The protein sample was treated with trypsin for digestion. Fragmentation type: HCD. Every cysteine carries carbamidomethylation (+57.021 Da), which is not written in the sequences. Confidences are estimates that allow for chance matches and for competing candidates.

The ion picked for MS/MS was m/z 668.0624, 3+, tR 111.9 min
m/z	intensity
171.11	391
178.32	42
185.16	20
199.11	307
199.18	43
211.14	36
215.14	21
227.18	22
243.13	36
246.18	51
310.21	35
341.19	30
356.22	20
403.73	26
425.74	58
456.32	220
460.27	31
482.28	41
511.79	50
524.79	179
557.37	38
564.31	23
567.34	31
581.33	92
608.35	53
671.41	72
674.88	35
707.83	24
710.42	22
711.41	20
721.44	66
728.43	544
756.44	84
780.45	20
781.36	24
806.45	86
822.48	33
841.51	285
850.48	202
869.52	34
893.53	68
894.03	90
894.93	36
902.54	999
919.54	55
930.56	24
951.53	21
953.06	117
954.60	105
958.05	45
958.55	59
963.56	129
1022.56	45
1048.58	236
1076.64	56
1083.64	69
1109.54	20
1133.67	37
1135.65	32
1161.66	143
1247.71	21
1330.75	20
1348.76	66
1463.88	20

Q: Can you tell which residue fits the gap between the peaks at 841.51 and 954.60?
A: The residue matching the gap of 113.09 is leucine or isoleucine (L/I), residue mass 113.08.

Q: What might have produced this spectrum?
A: PTPSRPAVLELIGNTPLVK (very high)

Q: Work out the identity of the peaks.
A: 171.11 (a2), 199.11 (b2), 199.18 (int(LI-CO)), 211.14 (int(PL)), 215.14 (int(LE-CO)), 227.18 (int(LI)), 243.13 (int(LE)), 246.18 (y2), 310.21 (int(PLV)), 341.19 (int(PSR)), 356.22 (int(LEL)), 403.73 (b8++), 456.32 (y4), 460.27 (b9++), 524.79 (b10++), 557.37 (y5), 581.33 (b11++), 608.35 (int(PSRPAV)), 671.41 (y6), 710.42 (y7-H2O), 711.41 (y7-NH3), 728.43 (y7), 806.45 (b8), 841.51 (y8), 893.53 (y17-H2O++), 894.03 (y17-NH3++), 902.54 (y17++), 919.54 (b9), 953.06 (y18++), 954.60 (y9), 1048.58 (b10), 1083.64 (y10), 1133.67 (a11), 1161.66 (b11), 1463.88 (y14)

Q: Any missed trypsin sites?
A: None.

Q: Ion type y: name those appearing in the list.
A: y2, y4, y5, y6, y7, y8, y9, y10, y14, y17 and y18.

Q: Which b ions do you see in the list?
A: b2, b8, b9, b10 and b11.

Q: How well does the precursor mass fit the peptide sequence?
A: Computed m/z 668.0614, giving +1.6 ppm error.